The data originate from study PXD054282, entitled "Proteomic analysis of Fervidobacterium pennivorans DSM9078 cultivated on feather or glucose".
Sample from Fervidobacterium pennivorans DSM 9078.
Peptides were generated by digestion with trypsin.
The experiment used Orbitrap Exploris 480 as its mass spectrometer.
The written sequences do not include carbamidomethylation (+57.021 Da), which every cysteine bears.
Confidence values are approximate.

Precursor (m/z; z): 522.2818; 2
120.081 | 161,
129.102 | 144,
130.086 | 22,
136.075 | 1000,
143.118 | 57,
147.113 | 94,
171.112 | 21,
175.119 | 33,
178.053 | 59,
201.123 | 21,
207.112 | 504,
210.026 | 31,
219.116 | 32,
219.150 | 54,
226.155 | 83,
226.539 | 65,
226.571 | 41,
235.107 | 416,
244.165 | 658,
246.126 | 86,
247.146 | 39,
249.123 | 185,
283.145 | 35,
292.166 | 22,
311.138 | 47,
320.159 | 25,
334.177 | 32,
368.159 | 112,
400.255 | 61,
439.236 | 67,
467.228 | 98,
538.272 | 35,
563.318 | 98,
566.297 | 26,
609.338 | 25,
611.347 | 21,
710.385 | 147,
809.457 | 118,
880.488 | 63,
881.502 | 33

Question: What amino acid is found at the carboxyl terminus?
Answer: It is lysine (K).

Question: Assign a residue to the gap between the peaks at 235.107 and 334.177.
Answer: Gap 99.070: valine (V), residue mass 99.068.

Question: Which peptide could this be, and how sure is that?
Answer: YAVFYGVPK [confident]

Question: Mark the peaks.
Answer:
F immonium: 120.081
y1-H2O: 129.102
y1-NH3: 130.086
Y immonium: 136.075
int. AV-CO: 143.118
y1: 147.113
int. AV: 171.112
a2: 207.112
int. VF-CO: 219.150
y2-H2O: 226.155
b2: 235.107
y2: 244.165
int. VF: 247.146
int. FY-CO: 283.145
int. FY: 311.138
int. YGV: 320.159
b3: 334.177
int. FYG: 368.159
y4: 400.255
int. VFYG: 467.228
y5: 563.318
y6: 710.385
y7: 809.457
y8: 880.488

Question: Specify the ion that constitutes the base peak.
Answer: The identity of the m/z 136.075 peak is Y immonium: the immonium ion of tyrosine.

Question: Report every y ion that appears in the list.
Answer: y1, y2, y4, y5, y6, y7 and y8.

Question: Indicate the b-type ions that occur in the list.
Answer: b2 and b3.